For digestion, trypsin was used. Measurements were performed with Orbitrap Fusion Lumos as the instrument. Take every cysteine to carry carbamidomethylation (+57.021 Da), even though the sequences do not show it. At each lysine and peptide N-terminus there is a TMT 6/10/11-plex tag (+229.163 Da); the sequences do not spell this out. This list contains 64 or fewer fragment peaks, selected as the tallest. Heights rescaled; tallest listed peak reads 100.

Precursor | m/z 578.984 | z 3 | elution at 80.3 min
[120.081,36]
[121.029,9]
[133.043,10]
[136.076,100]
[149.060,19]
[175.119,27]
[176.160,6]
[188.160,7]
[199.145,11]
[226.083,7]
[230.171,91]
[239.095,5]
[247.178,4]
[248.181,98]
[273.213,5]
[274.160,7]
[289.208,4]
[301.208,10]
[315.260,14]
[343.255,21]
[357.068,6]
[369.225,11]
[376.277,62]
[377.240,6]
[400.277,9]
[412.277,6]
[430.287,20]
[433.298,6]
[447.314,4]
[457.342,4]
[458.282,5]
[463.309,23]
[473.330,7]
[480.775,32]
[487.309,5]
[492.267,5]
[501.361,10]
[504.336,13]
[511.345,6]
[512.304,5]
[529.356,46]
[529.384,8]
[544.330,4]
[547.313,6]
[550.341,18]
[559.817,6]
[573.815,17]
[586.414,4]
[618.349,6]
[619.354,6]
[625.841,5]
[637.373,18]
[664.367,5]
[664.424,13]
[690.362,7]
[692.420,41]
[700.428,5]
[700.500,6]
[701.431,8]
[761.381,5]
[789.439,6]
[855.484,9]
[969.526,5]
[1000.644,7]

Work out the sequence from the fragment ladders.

At charge 3+, a precursor m/z of 578.984 gives a neutral mass of 1733.930 Da.

For the y series, read from the C-terminus and start from water plus a proton (19.018):
y1 376.277: +357.259 = K(+229.16)
y2 463.309: +87.032 = S
y3 550.341: +87.032 = S
y4 637.373: +87.032 = S
Going from the last y ion to the whole peptide (MH+): 1097.56 = residues not identified by this step

b ions, from the N-terminus, starting at a proton (1.007):
b1 343.255: +342.248 = L/I with the terminal +229.16
b2 430.287: +87.032 = S
b3 529.356: +99.069 = V
b4 692.420: +163.064 = Y
b5 855.484: +163.064 = Y
b6 969.526: +114.042 = N

From b 969.526, y 637.373 and the neutral mass: 129.05 = E

Assigned peptide ISVYYNESSSK, theoretical mass 1733.924 Da. The ladders do not distinguish L from I.

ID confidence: 0.99
Interpreted peaks: 136.076 = imm Y; 230.171 = whole tag; 315.260 = a1; 343.255 = b1; 376.277 = y1; 412.277 = b2-H2O; 430.287 = b2; 463.309 = y2; 501.361 = a3; 511.345 = b3-H2O; 529.356 = b3; 550.341 = y3; 637.373 = y4; 664.424 = a4; 692.420 = b4; 855.484 = b5; 969.526 = b6